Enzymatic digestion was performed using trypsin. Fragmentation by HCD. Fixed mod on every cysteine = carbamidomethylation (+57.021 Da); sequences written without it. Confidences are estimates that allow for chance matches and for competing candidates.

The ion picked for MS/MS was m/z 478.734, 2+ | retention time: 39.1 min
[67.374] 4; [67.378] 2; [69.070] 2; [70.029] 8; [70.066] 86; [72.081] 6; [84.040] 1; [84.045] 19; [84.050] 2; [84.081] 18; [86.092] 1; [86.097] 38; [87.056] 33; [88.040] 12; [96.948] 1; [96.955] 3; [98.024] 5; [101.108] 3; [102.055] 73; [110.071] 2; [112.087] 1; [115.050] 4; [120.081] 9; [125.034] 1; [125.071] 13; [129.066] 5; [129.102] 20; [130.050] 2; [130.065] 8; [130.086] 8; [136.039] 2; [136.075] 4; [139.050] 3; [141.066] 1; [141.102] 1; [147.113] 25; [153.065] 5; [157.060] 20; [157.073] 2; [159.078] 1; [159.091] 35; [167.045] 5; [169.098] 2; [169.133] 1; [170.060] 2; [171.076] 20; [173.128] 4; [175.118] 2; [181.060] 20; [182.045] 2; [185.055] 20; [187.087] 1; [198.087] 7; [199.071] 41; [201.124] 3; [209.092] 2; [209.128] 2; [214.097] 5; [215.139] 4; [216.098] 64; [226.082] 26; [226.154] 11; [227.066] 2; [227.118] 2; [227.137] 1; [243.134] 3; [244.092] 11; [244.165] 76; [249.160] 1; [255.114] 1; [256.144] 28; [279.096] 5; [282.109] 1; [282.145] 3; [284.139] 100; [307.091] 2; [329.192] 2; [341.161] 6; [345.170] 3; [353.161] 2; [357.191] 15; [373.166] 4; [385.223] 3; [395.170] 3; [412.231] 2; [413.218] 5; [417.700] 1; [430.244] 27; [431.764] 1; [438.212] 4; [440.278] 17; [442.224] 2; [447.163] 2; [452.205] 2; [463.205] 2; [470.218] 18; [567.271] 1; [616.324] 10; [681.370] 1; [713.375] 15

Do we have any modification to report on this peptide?
No modifications to list.

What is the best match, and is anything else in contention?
{"NEPWWPK": "99%"}

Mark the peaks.
70.07 [imm. P], 84.05 [imm. E-H2O], 84.08 [imm. K-NH3], 87.06 [a1], 101.11 [imm. K], 102.06 [imm. E], 129.10 [y1-H2O], 130.09 [y1-NH3], 147.11 [y1], 159.09 [imm. W], 216.10 [a2], 226.08 [b2-H2O], 226.15 [y2-H2O], 227.07 [b2-NH3], 227.14 [y2-NH3], 244.09 [b2], 244.17 [y2], 256.14 [internal PW-CO], 284.14 [internal PW], 345.17 [internal WW-CO], 357.19 [y5(2+)], 373.17 [internal WW], 412.23 [y3-H2O], 413.22 [y3-NH3], 430.24 [y3], 470.22 [parent-NH3(2+)], 567.27 [internal PWWP], 616.32 [y4], 713.38 [y5]

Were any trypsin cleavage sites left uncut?
There are none.

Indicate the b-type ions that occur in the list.
b2.

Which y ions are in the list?
y1, y2, y3, y4 and y5.

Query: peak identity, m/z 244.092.
m/z 244.092, ion b2, the first 2 residues (NE), charge 1+.